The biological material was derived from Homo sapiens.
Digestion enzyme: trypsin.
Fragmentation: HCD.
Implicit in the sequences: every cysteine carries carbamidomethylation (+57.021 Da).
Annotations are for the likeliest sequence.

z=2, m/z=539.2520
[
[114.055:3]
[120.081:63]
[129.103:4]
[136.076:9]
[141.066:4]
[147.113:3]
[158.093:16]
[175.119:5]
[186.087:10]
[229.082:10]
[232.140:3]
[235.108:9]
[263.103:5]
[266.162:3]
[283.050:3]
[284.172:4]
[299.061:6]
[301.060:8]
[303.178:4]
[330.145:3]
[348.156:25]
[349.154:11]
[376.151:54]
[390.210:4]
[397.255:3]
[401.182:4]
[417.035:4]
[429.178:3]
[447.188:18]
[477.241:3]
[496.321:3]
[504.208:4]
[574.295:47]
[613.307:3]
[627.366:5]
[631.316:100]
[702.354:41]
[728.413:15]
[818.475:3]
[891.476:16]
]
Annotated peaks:
114.055 → b1
120.081 → immonium F
158.093 → y1-NH3
175.119 → y1
229.082 → b2
232.140 → y2
235.108 → int. DF-CO
263.103 → int. DF
303.178 → y3
348.156 → a3
376.151 → b3
390.210 → y4
429.178 → b4-H2O
447.188 → b4
477.241 → y5
504.208 → b5
574.295 → y6
613.307 → y7-H2O
631.316 → y7
702.354 → y8
Ranking:
1. (ac)-ADFAGPSSAGR 99%
Monoisotopic mass: 1076.4887 Da | Error: +0.7 ppm | Explained intensity: 78% | Bond coverage: 10 of 10 | Source protein: Putative RNA polymerase II subunit B1 CTD phosphatase RPAP2 (RPAP2, Q8IXW5) | Neutral mass: 1076.489 Da | Order not shown by the fragments: none